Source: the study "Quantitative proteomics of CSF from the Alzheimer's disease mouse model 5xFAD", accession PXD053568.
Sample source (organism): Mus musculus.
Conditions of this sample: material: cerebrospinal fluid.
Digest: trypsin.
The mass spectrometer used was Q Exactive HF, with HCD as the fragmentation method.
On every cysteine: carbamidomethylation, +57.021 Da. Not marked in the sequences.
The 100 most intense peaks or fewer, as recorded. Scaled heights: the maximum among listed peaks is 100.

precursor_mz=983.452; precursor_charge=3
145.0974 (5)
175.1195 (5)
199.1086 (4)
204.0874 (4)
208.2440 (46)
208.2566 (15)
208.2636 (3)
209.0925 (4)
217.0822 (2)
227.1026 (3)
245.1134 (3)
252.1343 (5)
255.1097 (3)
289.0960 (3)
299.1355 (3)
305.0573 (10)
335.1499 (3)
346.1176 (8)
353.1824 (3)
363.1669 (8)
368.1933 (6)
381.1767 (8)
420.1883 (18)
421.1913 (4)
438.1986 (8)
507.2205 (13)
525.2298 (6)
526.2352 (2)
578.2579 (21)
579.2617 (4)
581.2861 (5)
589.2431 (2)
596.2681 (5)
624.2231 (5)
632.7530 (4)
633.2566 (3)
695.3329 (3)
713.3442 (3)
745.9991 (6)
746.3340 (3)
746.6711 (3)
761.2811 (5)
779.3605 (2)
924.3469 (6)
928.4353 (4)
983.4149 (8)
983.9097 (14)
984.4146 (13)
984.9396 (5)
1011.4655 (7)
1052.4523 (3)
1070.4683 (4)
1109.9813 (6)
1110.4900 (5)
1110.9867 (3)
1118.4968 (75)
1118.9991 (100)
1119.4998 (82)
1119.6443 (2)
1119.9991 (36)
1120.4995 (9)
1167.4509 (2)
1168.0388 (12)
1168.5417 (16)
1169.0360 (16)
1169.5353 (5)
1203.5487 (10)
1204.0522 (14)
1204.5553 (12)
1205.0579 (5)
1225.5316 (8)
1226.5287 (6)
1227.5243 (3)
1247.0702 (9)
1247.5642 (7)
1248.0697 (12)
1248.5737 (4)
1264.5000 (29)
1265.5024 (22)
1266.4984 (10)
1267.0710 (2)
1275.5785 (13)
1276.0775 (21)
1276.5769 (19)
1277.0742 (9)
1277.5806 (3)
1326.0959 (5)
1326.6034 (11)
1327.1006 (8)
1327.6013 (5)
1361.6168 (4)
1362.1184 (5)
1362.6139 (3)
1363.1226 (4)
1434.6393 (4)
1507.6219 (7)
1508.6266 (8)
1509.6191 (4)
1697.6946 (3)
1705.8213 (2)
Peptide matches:
  EPATGSAVPAQSRPCVDCHAFEFMQR | strong
Mods: only the fixed ones; Calculated mass: 2947.3164 Da; Share of listed intensity explained: 61%; Source protein: NELL2-interacting cell ontogeny regulator 1 (Nicol1, Q3UR78); Protein positions: 29-54; Protein's organism: Mus musculus
Peak identities: 175.12: y1 | 581.29: y4 | 928.44: y7 | 1225.53: y9 | 1118.50: y18++ | 1168.04: y19++ | 1203.55: y20++ | 1247.07: y21++ | 1275.58: y22++ | 1326.10: y23++ | 1361.62: y24++ | 227.10: b2 | 713.34: b8 | 1109.98: y18-NH3++ | 1267.07: y22-NH3++ | 209.09: b2-H2O | 381.18: b4-H2O | 438.20: b5-H2O | 525.23: b6-H2O | 596.27: b7-H2O | 695.33: b8-H2O | 1705.82: b17-H2O | 199.11: a2 | 526.24: b6-H2O 13C | 1110.49: y18-NH3++ 13C | 1110.99: y18-NH3++ 13C2 | 1119.00: y18++ 13C | 1119.50: y18++ 13C2 | 1120.00: y18++ 13C3 | 1168.54: y19++ 13C | 1169.04: y19++ 13C2 | 1169.54: y19++ 13C3 | 1204.05: y20++ 13C | 1204.56: y20++ 13C2 | 1205.06: y20++ 13C3 | 1226.53: y9 13C | 1227.52: y9 13C2 | 1247.56: y21++ 13C | 1248.07: y21++ 13C2 | 1248.57: y21++ 13C3 | 1276.08: y22++ 13C | 1276.58: y22++ 13C2 | 1277.07: y22++ 13C3 | 1326.60: y23++ 13C | 1327.10: y23++ 13C2 | 1327.60: y23++ 13C3 | 1362.12: y24++ 13C | 1362.61: y24++ 13C2 | 1363.12: y24++ 13C3